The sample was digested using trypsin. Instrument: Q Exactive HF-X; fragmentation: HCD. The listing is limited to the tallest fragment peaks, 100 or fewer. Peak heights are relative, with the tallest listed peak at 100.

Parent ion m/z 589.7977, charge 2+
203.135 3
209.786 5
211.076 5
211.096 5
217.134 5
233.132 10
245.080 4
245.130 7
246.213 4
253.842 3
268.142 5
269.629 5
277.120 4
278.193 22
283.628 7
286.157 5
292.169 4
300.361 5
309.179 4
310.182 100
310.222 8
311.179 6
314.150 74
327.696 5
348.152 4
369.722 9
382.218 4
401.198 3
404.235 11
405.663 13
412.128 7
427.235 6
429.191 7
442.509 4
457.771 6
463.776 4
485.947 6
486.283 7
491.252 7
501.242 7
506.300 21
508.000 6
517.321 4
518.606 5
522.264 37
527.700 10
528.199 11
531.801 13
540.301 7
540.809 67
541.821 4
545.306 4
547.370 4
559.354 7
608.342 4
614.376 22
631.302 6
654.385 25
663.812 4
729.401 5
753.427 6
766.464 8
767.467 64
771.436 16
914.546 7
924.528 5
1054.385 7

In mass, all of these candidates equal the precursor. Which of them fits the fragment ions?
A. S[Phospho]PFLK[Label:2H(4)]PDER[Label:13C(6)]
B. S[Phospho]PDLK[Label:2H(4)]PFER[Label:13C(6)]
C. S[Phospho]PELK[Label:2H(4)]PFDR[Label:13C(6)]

Candidate A. Matched b and y ions per candidate: 9 for A, 4 for B and 3 for C.

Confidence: very high
Annotation: y2 at 310.182, b3-H3PO4 at 314.150, prec-H3PO4++ at 540.809, y6 at 767.467, y4 at 522.264, y5 at 654.385, y8++ at 506.300, b7-H3PO4 at 771.436, b3 at 412.128, b5-H3PO4 at 559.354, y7 at 914.546, int(PF) at 245.130, y7++ at 457.771, b4-H3PO4 at 427.235, y5++ at 327.696, int(PF-CO) at 217.134, int(LK[Label:2H(4)]) at 246.213, y2-H2O at 292.169, int(DE) at 245.080